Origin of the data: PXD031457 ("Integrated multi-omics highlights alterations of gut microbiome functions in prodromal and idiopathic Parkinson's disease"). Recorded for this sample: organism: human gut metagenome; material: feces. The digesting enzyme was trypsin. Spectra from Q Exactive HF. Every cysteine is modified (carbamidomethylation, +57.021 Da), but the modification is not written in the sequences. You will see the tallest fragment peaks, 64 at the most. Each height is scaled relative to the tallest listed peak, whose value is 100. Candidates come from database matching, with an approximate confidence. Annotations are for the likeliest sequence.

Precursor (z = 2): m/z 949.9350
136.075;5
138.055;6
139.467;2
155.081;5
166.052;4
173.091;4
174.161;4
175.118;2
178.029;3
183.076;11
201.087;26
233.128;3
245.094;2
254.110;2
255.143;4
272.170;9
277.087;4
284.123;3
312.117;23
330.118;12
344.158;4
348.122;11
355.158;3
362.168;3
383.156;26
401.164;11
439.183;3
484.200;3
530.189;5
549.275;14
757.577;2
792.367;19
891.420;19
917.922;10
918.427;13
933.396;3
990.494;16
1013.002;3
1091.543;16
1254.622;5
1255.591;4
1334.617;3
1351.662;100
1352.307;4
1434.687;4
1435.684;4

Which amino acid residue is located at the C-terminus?
R (arginine).

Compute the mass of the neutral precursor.
A neutral mass of 1897.855 Da follows from (m/z − 1.00728) × 2.

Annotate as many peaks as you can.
{"y1": 175.12, "y2": 272.17, "y5": 549.28, "y7": 792.37, "y8": 891.42, "y9": 990.49, "y10": 1091.54, "y11": 1254.62, "y12": 1351.66, "b2": 201.09, "b4": 401.16, "y2-NH3": 255.14, "y12-NH3": 1334.62, "y13-CH4SO": 1434.69, "b2-H2O": 183.08, "b3-H2O": 312.12, "b4-H2O": 383.16, "b5-CH4SO": 484.20, "b5-H2O": 530.19, "a2": 173.09, "precursor-CH4SO(2+)": 917.92, "internal-M[Oxidation]P": 245.09, "internal-PYT-H2O": 344.16, "internal-EAM[Oxidation]": 348.12, "internal-PYT": 362.17, "immonium Y": 136.08, "precursor-CH4SO(2+) M+1": 918.43, "y13-CH4SO M+1": 1435.68}

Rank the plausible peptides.
- EAEAM[Oxidation]PYTVVNEGGYPR: 99%

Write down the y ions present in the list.
y1, y2, y5, y7, y8, y9, y10, y11 and y12.